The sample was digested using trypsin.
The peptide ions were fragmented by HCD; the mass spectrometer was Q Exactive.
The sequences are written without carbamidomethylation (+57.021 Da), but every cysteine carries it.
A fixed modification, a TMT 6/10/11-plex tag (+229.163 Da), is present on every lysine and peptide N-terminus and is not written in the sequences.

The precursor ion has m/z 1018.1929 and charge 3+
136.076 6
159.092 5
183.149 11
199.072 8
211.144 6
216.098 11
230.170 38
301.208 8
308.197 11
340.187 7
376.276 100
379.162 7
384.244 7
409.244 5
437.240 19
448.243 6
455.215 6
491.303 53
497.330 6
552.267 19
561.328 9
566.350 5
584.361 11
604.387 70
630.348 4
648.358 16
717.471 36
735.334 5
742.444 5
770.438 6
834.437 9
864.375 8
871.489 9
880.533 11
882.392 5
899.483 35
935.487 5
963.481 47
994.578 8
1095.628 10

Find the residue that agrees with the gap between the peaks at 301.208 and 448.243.
The interval measures 147.035 and matches methionine (M) with oxidation, residue mass 147.035.

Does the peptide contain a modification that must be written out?
Yes, the following: oxidation on M2.

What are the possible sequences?
AM[+15.9949]LSWEPPLEDGGSEITNYIIDK (prob. 99%)

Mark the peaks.
136.076: imm. Y
159.092: imm. W
183.149: int PL-CO
211.144: int PL
216.098: int TN
230.170: tag ion
301.208: b1
308.197: int PPL
340.187: int PLE
376.276: y1
379.162: int TNY
384.244: b2-CH4SO
437.240: int EPPL
448.243: b2
455.215: int PLED
491.303: y2
497.330: b3-CH4SO
552.267: int PPLED
561.328: b3
584.361: b4-CH4SO
604.387: y3
630.348: b4-H2O
648.358: b4
717.471: y4
770.438: b5-CH4SO
834.437: b5
880.533: y5
899.483: b6-CH4SO
935.487: a6
963.481: b6
994.578: y6
1095.628: y7

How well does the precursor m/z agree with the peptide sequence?
The m/z calculates to 1018.1912, so the error is +1.7 ppm.